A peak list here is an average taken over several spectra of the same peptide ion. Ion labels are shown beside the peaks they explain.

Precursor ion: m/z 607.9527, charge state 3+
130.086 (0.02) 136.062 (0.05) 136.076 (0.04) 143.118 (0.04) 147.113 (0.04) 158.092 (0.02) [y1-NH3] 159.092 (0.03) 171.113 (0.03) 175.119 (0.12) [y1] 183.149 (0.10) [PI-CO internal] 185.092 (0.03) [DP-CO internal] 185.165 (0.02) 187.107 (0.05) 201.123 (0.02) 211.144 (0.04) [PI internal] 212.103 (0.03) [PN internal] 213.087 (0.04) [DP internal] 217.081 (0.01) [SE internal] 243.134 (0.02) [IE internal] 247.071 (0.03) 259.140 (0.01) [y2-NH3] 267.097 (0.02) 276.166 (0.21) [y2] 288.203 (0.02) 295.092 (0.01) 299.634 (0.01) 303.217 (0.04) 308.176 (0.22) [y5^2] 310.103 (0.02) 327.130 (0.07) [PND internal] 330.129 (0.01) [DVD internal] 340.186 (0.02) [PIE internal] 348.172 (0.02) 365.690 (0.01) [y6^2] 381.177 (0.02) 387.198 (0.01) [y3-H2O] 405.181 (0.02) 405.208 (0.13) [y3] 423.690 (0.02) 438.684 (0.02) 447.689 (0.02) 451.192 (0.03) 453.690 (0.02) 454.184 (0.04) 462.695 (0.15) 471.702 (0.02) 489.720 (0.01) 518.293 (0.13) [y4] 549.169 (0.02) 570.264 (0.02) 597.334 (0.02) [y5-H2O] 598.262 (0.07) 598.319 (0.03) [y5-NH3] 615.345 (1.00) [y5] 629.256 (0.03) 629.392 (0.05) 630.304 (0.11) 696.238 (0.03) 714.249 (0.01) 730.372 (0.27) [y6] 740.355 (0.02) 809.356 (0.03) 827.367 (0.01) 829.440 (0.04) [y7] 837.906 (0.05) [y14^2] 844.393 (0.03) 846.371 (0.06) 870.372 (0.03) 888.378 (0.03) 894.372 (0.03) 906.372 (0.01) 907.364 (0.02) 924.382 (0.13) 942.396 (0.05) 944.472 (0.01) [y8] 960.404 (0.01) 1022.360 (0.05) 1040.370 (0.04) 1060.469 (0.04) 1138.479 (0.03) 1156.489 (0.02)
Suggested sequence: M[+15.9949]SERFPNDVDPIETR
Certainty: high
Mods: oxidation on M1; Share of listed intensity explained: 59%; Bond coverage: 9 of 14; Species: Escherichia coli; Residues the ladder does not order: S2-N7

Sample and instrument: The sample was obtained from Escherichia coli. Fragmentation: HCD.